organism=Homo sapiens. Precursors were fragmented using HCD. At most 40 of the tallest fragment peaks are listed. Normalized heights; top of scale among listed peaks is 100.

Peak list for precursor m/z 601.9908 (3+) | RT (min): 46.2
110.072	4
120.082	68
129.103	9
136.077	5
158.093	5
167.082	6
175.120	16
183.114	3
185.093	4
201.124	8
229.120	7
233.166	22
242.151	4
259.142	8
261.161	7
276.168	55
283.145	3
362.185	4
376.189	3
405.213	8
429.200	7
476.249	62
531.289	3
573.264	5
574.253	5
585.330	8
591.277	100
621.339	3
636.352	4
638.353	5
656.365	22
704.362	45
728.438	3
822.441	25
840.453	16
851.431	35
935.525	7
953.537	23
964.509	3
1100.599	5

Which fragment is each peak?
120.08 → Imm-F
158.09 → y1-NH3
167.08 → internal PS-H2O
175.12 → y1
183.11 → internal SI-H2O
185.09 → internal PS
201.12 → internal SI
229.12 → internal VE
233.17 → internal IF-CO
259.14 → y2-NH3
261.16 → internal IF
276.17 → y2
376.19 → internal FLD
405.21 → y3
429.20 → internal VEEA
476.25 → y4
573.26 → y5-H2O
574.25 → y5-NH3
585.33 → b5
591.28 → y5
638.35 → b6-H2O
656.37 → b6
704.36 → y6
822.44 → b8-H2O
840.45 → b8
851.43 → y7
935.53 → b9-H2O
953.54 → b9
964.51 → y8
1100.60 → b10

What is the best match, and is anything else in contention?
KVVEEAPSIFLDAETR - 99%

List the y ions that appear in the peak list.
y1, y2, y3, y4, y5, y6, y7 and y8.

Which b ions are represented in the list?
b5, b6, b8, b9 and b10.

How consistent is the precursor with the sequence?
Against the calculated m/z of 601.9878, the error is +5.1 ppm.